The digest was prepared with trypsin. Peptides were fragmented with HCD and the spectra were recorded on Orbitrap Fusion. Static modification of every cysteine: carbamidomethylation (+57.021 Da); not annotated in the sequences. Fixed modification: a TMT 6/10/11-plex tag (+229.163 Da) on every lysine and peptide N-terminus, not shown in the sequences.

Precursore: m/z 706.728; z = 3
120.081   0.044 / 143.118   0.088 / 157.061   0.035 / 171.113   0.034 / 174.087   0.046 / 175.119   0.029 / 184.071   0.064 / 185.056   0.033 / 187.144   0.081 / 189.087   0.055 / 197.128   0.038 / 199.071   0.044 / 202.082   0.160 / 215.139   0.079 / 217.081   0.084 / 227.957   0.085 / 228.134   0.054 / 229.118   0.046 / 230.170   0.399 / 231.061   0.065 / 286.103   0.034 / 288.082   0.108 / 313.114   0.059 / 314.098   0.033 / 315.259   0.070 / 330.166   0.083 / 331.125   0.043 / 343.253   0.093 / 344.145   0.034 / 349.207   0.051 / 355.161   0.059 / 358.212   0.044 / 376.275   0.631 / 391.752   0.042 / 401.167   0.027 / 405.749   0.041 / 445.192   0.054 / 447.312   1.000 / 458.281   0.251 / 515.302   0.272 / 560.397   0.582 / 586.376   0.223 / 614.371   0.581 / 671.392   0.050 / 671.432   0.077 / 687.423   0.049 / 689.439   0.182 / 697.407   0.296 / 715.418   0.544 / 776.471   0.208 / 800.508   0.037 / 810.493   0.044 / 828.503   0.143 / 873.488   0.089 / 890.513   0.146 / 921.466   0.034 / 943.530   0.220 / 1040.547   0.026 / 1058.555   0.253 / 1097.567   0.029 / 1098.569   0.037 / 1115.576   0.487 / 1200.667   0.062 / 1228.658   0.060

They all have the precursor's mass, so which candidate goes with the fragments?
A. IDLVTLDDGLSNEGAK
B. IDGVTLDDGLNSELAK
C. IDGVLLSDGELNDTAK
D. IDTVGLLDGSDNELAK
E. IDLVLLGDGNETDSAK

The answer is B, IDGVTLDDGLNSELAK. Counting the matched b and y ions gives 4 for A, 16 for B, 8 for C, 9 for D and 4 for E.

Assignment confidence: high
Annotation: 143.118 int GL-CO | 171.113 int GL | 174.087 int NS-CO | 184.071 int NS-H2O | 187.144 int TL-CO | 189.087 int SE-CO | 197.128 int TL-H2O | 199.071 int SE-H2O | 202.082 int NS | 215.139 int TL | 217.081 int SE | 228.134 int LN | 229.118 int LD | 230.170 cleaved tag | 231.061 int DD | 288.082 int DDG | 313.114 int NSE-H2O | 315.259 a1 | 330.166 int TLD | 331.125 int NSE | 343.253 b1 | 344.145 int LDD | 376.275 y1 | 401.167 int LDDG | 445.192 int TLDD | 447.312 y2 | 458.281 b2 | 515.302 b3 | 560.397 y3 | 586.376 a4 | 614.371 b4 | 671.432 y4-H2O | 687.423 a5 | 689.439 y4 | 697.407 b5-H2O | 715.418 b5 | 776.471 y5 | 800.508 a6 | 810.493 b6-H2O | 828.503 b6 | 873.488 y6-NH3 | 890.513 y6 | 943.530 b7 | 1040.547 b8-H2O | 1058.555 b8 | 1097.567 b9-H2O | 1098.569 b9-H2O M+1 | 1115.576 b9 | 1200.667 a10 | 1228.658 b10